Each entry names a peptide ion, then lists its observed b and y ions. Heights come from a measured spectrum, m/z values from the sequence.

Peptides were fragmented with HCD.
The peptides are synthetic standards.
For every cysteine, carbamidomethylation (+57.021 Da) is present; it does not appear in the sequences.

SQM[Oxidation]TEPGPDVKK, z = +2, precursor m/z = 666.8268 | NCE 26
147.113 7 y1
216.098 24 b2
275.208 9 y2
363.133 10 b3
374.276 9 y3
464.181 7 b4
559.282 30 y10++
586.356 3 y5
593.224 22 b5
623.311 3 y11++
643.377 3 y6
740.430 100 y7
869.473 9 y8
959.378 4 b9
970.520 25 y9
1058.446 6 b10
1117.556 21 y10
1186.541 2 b11

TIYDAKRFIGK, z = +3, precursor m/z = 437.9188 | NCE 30
147.113 10 y1
204.134 12 y2
215.139 10 b2
317.218 2 y3
374.745 1 y6++
410.264 29 y7++
464.287 1 y4
467.777 18 y8++
549.309 100 y9++
605.851 8 y10++
620.388 4 y5
748.483 2 y6
819.520 5 y7
934.547 5 y8

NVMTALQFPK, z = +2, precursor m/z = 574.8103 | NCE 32
147.113 15 y1
214.119 62 b2
244.166 28 y2
345.159 10 b3
391.234 28 y3
446.207 2 b4
519.293 12 y4
632.377 19 y5
703.414 24 y6
804.461 56 y7
935.502 100 y8

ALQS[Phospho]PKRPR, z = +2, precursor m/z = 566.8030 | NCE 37
175.119 35 y1
185.128 29 b2
272.172 100 y2
327.214 82 y5++
428.273 12 y3
653.421 44 y5

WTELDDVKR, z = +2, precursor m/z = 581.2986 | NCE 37
175.119 75 y1
259.158 1 y4++
288.134 15 b2
303.214 17 y2
316.672 3 y5++
373.214 9 y6++
402.282 74 y3
417.177 3 b3
437.735 2 y7++
488.259 5 y8++
517.309 76 y4
632.336 69 y5
745.420 79 y6
874.463 100 y7
975.511 93 y8

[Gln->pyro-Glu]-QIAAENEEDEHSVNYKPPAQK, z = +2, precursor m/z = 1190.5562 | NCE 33
275.171 2 y2
296.160 11 b3
346.208 2 y3
367.198 9 b4
443.261 19 y4
496.240 3 b5
540.314 100 y5
634.841 2 y11++
668.409 6 y6
739.326 7 b7
831.472 3 y7
942.940 2 y16++
945.515 7 y8
1042.980 4 y18++
1044.584 3 y9
1117.503 3 b20++
1131.616 6 y10
1249.497 7 b11
1268.675 4 y11
1336.529 8 b12
1397.717 3 y12
1435.597 7 b13
1512.744 3 y13
1712.703 5 b15
1840.798 8 b16
1884.872 2 y16

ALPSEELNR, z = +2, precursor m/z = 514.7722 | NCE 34
175.119 6 y1
185.128 10 b2
289.162 4 y2
402.246 11 y3
422.712 98 y7++
531.289 18 y4
660.331 38 y5
747.363 100 y6
844.416 76 y7

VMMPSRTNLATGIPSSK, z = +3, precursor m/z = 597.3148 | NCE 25
147.113 1 y1
231.116 38 b2
362.157 5 b3
418.230 11 y4
515.762 3 b9++
588.335 7 y6
666.367 2 y13++
689.383 12 y7
714.894 100 y14++
760.420 6 y8
780.414 75 y15++
845.934 11 y16++
917.433 2 b8

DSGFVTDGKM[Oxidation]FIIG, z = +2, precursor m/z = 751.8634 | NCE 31
189.123 91 y2
203.066 14 b2
260.088 42 b3
302.207 3 y3
407.156 100 b4
454.211 2 b9++
506.225 44 b5
527.729 28 b10++
601.263 17 b11++
607.272 12 b6
657.805 4 b12++
722.299 7 b7
724.406 3 y6
779.321 6 b8
896.455 12 y8
907.416 28 b9
997.502 36 y9
1054.451 40 b10
1096.571 19 y10
1201.519 66 b11
1314.604 41 b12

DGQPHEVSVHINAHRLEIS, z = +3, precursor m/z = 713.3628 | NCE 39
106.050 3 y1
110.071 100 imm H
173.056 15 b2
219.134 2 y2
301.114 7 b3
535.226 6 b5
543.752 2 b10++
595.325 6 y10++
617.362 7 y5
657.315 3 b12++
664.269 8 b6
688.376 3 y12++
754.421 11 y6
763.337 7 b7
802.431 4 y14++
825.458 14 y7
850.369 7 b8
870.961 3 y15++
939.501 44 y8
949.437 4 b9
1052.585 21 y9
1189.644 12 y10
1288.712 4 y11
1375.744 6 y12
1474.812 3 y13
1603.855 3 y14